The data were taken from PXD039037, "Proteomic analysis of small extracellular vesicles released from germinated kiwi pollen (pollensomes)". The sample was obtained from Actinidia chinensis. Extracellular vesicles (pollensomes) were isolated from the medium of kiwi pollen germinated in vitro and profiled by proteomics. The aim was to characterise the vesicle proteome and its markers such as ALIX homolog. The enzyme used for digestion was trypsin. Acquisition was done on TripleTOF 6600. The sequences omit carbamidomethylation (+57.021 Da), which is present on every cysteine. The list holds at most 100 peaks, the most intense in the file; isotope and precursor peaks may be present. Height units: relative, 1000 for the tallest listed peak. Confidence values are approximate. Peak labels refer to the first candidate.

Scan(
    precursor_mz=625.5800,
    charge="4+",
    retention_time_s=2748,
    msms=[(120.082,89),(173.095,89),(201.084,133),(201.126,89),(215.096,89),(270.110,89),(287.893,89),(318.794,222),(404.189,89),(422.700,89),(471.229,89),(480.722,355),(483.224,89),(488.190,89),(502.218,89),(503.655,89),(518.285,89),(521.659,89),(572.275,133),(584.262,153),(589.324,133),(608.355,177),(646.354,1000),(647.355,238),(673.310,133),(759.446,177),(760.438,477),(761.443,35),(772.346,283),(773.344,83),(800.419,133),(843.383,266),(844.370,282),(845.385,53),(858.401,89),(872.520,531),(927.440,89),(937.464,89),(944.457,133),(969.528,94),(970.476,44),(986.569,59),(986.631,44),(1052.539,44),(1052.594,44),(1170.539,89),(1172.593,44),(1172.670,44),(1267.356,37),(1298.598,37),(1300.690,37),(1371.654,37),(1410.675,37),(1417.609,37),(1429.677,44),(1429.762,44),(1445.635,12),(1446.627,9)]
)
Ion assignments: 518.29 = y(4), 589.32 = y(5) +A, 646.35 = y(6) +G, 759.45 = y(7) +L, 872.52 = y(8) +L, 201.08 = b(2) +AE, 488.19 = b(5) +ATD, 772.35 = b(8) +VAN, 843.38 = b(9) +A, 1170.54 = b(12) +VLD, 173.10 = a(2), 647.36 = y(6) isotope, 773.34 = b(8) isotope
Candidate sequences: {"AEATDVANAVLDGTDAILLGAETLR": "90%"}
Modified residues: none
Order taken from the database: A1-E2, A3-D5, V6-N8, V10-D12, G13-I17, E22-R25